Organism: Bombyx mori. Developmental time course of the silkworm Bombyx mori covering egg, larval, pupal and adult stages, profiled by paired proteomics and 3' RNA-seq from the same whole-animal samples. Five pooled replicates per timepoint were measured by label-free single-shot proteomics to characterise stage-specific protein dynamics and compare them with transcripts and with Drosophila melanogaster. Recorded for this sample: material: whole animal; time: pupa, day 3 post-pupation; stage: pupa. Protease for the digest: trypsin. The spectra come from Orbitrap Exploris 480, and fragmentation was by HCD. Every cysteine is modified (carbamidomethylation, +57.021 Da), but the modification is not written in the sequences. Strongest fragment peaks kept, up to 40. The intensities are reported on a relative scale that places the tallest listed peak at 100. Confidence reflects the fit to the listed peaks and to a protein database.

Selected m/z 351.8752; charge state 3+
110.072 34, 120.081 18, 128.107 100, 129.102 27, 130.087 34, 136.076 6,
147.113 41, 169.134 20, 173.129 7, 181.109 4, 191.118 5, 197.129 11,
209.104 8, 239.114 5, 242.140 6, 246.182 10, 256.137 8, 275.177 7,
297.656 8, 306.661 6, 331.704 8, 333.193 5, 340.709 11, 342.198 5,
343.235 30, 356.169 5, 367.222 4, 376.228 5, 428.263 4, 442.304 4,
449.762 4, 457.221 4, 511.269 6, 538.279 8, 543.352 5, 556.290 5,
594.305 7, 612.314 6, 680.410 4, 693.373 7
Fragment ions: 110.072 is imm H | 120.081 is imm F | 128.107 is a1+ | 129.102 is y1-H2O+ | 130.087 is y1-NH3+ | 147.113 is y1+ | 169.134 is int VP-CO | 181.109 is int AH-CO | 197.129 is int VP | 209.104 is int AH | 239.114 is int HT | 246.182 is y2+ | 256.137 is b4++ | 275.177 is a2+ | 297.656 is b5-H2O++ | 306.661 is b5++ | 331.704 is y6-H2O++ | 340.709 is y6++ | 343.235 is y3+ | 367.222 is y7-H2O++ | 376.228 is y7++ | 442.304 is y4+ | 449.762 is y8++ | 457.221 is int FAHT | 511.269 is b4+ | 543.352 is y5+ | 594.305 is b5-H2O+ | 612.314 is b5+ | 680.410 is y6+ | 693.373 is b6-H2O+
Best candidate: [+42.0106]-LFAHTVPVK
Estimated probability: 0.90
Molecular formula: C51H80N12O12 | Error: +1.8 ppm | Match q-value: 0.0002 | Taxon: Bombyx mori | Order not shown by the fragments: none